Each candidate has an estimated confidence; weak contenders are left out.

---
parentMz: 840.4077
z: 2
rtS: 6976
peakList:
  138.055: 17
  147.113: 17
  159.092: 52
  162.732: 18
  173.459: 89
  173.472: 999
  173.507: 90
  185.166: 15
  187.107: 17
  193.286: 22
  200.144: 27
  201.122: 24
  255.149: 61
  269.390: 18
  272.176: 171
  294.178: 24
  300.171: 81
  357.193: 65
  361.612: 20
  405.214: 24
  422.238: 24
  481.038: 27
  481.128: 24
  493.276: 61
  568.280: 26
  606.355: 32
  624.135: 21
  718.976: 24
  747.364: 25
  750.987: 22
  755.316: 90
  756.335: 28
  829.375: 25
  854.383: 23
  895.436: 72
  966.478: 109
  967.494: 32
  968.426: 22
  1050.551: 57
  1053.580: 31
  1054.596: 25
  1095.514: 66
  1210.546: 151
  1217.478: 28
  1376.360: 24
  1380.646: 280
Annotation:
ion	m/z
y1	147.113
imm(W)	159.092
a2	272.176
y2	294.178
b2	300.171
b3	357.193
y3-NH3	405.214
y3	422.238
y4	493.276
y5	606.355
y13 2+	747.364
y7	895.436
y8	966.478
y9	1095.514
y10	1210.546
y12	1380.646
Peptide matches:
1. WLGLDEAC[Carboxymethyl]QLAQFK (prob. 99%)
Calculated mass: 1678.8025 Da
Share of listed intensity explained: 39%
Source protein: Bis(5'-nucleosyl)-tetraphosphatase [asymmetrical] (NUDT2, P50584)
Residues: 116-129
Order not fixed by the main ion series: C8-Q9

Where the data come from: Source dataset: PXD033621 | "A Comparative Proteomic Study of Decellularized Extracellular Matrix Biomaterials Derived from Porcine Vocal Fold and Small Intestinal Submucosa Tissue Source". Derived from Sus scrofa. Conditions of this sample: material: vocal fold; treatment: decellularized. Digestion of the proteins employed trypsin. Data acquired on Orbitrap Fusion.